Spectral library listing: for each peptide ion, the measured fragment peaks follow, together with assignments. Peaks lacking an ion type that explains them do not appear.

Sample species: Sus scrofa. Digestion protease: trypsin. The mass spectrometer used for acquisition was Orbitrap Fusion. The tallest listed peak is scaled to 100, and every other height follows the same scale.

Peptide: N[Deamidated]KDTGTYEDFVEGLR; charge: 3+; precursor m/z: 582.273
[
175.118|13 = y1
227.065|5 = ED-18 internal
229.119|4 = VE internal
235.107|12 = DF-28 internal
244.129|5 = b2
245.076|5 = ED internal
263.103|5 = DF internal
265.117|5 = TY internal
287.171|5 = y5^2+
288.202|4 = y2
293.111|8 = YE internal
345.224|45 = y3
408.140|6 = YED internal
456.258|6 = y4-18
460.202|4 = b4
474.267|100 = y4
504.199|4 = b9-18^2+
513.206|6 = b9^2+
517.226|4 = b5
573.336|77 = y5
600.263|19 = b6-18
618.274|21 = b6
720.405|37 = y6
763.326|8 = b7-18
781.337|16 = b7
835.431|62 = y7
910.385|8 = b8
946.462|9 = y8-18
964.474|19 = y8
1007.398|7 = b9-18
1025.407|35 = b9
1154.464|7 = b10-18
1172.474|13 = b10
]
Confidence in the match: confident

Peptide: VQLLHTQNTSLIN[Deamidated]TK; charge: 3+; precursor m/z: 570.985
[
147.112|57 = y1
211.107|51 = b2-17
228.134|78 = b2
248.161|100 = y2
363.187|51 = y3
476.269|27 = y4
620.324|32 = y11-18^2+
620.814|32 = y11-17^2+
629.327|95 = y11^2+
676.390|29 = y6
685.876|27 = y12^2+
733.401|75 = y13-18^2+
742.410|86 = y13^2+
797.431|54 = y14-18^2+
797.931|89 = y14-17^2+
798.428|96 = y14-17^2+ isotope
806.432|54 = y14^2+
806.938|59 = y14^2+ isotope
891.481|35 = y8
1120.588|53 = y10
]
Confidence in the match: confident